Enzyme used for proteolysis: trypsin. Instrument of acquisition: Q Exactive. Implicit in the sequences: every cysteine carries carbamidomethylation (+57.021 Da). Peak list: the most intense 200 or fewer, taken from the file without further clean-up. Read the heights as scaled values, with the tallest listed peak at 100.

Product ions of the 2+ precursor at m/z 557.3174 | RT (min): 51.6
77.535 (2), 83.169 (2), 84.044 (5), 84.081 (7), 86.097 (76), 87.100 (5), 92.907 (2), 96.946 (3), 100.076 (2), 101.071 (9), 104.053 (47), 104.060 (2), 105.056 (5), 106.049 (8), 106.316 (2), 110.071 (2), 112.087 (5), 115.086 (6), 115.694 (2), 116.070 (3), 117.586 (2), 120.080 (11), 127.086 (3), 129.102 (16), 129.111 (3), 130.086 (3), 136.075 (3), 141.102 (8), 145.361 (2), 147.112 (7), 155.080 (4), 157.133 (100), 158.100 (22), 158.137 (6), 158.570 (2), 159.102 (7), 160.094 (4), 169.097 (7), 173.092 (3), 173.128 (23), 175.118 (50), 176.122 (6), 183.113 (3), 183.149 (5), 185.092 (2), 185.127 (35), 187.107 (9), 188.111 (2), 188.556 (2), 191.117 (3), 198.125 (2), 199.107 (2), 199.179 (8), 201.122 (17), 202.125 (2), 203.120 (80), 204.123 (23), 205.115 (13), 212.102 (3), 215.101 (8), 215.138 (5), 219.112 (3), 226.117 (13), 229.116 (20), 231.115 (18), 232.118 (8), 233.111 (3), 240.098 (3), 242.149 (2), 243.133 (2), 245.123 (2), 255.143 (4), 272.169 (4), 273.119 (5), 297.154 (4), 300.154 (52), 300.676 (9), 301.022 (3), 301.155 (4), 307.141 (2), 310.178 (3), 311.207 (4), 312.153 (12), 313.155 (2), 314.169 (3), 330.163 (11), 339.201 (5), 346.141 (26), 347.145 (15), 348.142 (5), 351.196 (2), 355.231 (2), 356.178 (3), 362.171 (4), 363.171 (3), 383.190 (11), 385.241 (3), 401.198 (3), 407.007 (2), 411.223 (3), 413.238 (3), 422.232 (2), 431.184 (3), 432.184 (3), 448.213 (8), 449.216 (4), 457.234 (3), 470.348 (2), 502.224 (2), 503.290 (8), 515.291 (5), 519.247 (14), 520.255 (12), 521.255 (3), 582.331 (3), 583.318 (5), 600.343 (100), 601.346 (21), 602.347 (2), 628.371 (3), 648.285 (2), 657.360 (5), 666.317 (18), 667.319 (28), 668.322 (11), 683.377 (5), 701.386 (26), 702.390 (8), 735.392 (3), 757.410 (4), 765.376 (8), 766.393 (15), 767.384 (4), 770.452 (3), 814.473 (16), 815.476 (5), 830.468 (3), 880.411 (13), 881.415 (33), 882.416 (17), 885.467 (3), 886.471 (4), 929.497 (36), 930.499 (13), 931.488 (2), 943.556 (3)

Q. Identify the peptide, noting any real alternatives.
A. AIDLTPGALSR
Assignment confidence: fairly high, 90%

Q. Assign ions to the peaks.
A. y1 at 175.118; y5 at 503.290; y6 at 600.343; y6++ at 300.676; y7 at 701.386; y7++ at 351.196; y8 at 814.473; y9 at 929.497; b2 at 185.127; b3 at 300.154; b4 at 413.238; y2-NH3 at 245.123; y6-H2O at 582.331; y6-NH3 at 583.318; y7-H2O at 683.377; a2 at 157.133; a4 at 385.241; int(PG-CO) at 127.086; int(PG) at 155.080; int(LS-CO) at 173.128; int(LS-H2O) at 183.113; int(TP) at 199.107; int(LS) at 201.122; int(LT) at 215.138; int(PGA) at 226.117; int(ID) at 229.116; int(GAL) at 242.149; int(DLT-H2O) at 312.153; int(DLT) at 330.163; int(PGAL) at 339.201; imm L/I at 86.097; imm R-NH3 at 112.087; imm R at 129.111; imm L/I 13C at 87.100; a2 13C at 158.137; y1 13C at 176.122; int(LS) 13C at 202.125; b3 13C at 301.155; int(DLT-H2O) 13C at 313.155; y6 13C at 601.346; y6 13C2 at 602.347; y7 13C at 702.390; y8 13C at 815.476; y9 13C at 930.499
Likely co-fragmented peptide: MVDVFASADR (2+), giving b2 at 231.115; b3 at 346.141; y4 at 448.213; y5 at 519.247; y6 at 666.317; y8 at 880.411